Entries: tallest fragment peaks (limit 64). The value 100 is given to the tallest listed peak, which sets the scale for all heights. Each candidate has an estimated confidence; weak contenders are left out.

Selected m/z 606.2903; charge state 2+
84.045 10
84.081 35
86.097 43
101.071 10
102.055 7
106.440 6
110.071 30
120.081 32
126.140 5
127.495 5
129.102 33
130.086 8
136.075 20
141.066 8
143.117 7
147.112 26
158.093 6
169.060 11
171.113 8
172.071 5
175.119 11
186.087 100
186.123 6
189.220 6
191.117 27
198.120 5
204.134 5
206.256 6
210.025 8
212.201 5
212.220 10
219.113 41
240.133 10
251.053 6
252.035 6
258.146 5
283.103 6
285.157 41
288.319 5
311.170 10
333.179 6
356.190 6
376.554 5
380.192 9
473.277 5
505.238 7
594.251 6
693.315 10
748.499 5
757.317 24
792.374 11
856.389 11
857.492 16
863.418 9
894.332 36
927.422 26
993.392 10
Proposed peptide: ANVAVYNM(+15.99)EGK, probability 99%
Modifications: oxidation on M8
Formula: C51H82N14O18S
Precursor mass error: +0.7 ppm
Explained intensity: 48%
Measured neutral mass: 1210.566 Da
Order not fixed by the main ion series: A1-N2, N7-M8
Interpreted peaks: {"y1": 147.11, "y2": 204.13, "y3": 333.18, "y5": 594.25, "y6": 757.32, "y7": 856.39, "y8": 927.42, "b2": 186.09, "b3": 285.16, "b4": 356.19, "y1-H2O": 129.10, "y1-NH3": 130.09, "y2-H2O": 186.12, "y6-CH4SO": 693.32, "y9-NH3^2": 505.24, "b2-NH3": 169.06, "a2": 158.09, "E-H2O immonium": 84.05, "K-NH3 immonium": 84.08, "E immonium": 102.06, "Y immonium": 136.08}

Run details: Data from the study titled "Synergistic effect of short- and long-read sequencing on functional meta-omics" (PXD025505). Conditions of this sample: organism: human gut metagenome; material: feces; clinical group: healthy; extract: protein fraction from sequential DNA/RNA/protein extraction, in-gel tryptic digest. Proteolytic enzyme: trypsin. Mass spectrometer used: Q Exactive HF.